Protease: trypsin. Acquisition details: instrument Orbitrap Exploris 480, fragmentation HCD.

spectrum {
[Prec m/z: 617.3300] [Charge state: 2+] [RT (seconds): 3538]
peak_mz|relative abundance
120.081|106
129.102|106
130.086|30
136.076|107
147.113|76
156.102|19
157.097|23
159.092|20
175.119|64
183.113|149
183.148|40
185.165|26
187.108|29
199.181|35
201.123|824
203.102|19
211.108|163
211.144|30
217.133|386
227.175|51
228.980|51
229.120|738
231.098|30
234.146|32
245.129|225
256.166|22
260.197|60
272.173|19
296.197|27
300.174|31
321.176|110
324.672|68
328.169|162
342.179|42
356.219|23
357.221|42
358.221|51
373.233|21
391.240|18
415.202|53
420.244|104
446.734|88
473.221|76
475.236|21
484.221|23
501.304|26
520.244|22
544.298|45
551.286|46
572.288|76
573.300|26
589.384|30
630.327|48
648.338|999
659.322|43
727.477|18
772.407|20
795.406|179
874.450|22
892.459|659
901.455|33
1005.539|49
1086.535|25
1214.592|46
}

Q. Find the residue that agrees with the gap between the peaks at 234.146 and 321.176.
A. Taking the difference yields 87.030, in agreement with serine (S), residue mass 87.032.

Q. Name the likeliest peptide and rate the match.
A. EVIPFPMVSSK
Reliability: secure

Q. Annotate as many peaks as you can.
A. 147.113 = y_1; 234.146 = y_2; 321.176 = y_3; 420.244 = y_4; 551.286 = y_5; 648.338 = y_6; 324.672 = y_6²⁺; 795.406 = y_7; 892.459 = y_8; 446.734 = y_8²⁺; 1005.539 = y_9; 229.120 = b_2; 129.102 = y_1-H2O; 130.086 = y_1-NH3; 630.327 = y_6-H2O; 874.450 = y_8-H2O; 544.298 = y_10-NH3²⁺; 211.108 = b_2-H2O; 201.123 = a_2; 183.148 = internal IP-CO; 187.108 = internal VS; 211.144 = internal IP; 217.133 = internal PF-CO; 245.129 = internal PF; 328.169 = internal PMV; 342.179 = internal PFP; 415.202 = internal PMVS; 473.221 = internal PFPM; 475.236 = internal FPMV; 572.288 = internal PFPMV; 659.322 = internal PFPMVS; 120.081 = F immonium
Likely also present: VGVLGVIGAGQEAEFHIR, charge 3, m/z 618.01; its peaks: 157.097 = b_2; 175.119 = y_1; 256.166 = b_3; 772.407 = y_6; 901.455 = y_7; 1086.535 = y_9; 1214.592 = y_11